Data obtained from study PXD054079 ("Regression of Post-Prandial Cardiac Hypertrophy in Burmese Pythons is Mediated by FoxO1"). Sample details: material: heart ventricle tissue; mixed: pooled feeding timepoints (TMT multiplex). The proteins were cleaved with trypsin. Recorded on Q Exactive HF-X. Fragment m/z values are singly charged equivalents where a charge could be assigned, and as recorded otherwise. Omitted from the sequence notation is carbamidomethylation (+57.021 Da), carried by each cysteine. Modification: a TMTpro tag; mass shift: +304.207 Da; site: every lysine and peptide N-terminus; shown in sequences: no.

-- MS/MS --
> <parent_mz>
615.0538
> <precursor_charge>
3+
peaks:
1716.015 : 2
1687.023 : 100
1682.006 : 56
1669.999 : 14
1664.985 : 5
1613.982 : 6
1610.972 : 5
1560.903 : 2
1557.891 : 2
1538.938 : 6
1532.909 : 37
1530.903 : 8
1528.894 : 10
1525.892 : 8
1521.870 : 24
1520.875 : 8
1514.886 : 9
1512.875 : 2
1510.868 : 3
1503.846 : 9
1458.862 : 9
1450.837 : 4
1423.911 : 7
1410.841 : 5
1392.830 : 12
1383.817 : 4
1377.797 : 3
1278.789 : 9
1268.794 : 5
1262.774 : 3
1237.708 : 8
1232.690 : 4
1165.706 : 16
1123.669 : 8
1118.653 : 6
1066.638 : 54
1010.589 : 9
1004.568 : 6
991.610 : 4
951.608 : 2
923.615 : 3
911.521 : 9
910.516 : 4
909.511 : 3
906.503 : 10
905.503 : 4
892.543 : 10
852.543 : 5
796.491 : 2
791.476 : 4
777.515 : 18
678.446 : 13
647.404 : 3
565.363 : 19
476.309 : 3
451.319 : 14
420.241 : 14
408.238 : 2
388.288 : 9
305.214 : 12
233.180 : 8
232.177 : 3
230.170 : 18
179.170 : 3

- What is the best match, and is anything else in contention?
  DKVDVLNK
Probability correct: 0.99
Runners-up: -

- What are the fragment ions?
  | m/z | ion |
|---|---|
| 305.214 | cleaved tag |
| 420.241 | b1 |
| 451.319 | y1 |
| 476.309 | b3++ |
| 565.363 | y2 |
| 647.404 | internal-KVD |
| 678.446 | y3 |
| 777.515 | y4 |
| 852.543 | b2 |
| 892.543 | y5 |
| 923.615 | a3 |
| 951.608 | b3 |
| 991.610 | y6 |
| 1066.638 | b4 |
| 1165.706 | b5 |
| 1278.789 | b6 |
| 1392.830 | b7 |
| 1423.911 | y7 |

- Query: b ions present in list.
  b1, b2, b3, b4, b5, b6 and b7.

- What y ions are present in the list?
  y1, y2, y3, y4, y5, y6 and y7.